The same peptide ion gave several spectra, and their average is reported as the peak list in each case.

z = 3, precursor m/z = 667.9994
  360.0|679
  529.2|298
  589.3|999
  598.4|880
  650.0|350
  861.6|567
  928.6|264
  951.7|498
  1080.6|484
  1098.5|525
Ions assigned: y(6) = 598.4, y(16)-H2O^2 = 861.6
Suggested sequence: M[Oxidation]DKYDLLDSPPLAPPDAK (confidence 60%); alternatively something unlisted (confidence 40%)

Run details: The sample comes from Escherichia coli. The spectra were recorded with HCD fragmentation. MS2 resolution: low (0.5 m/z tolerance).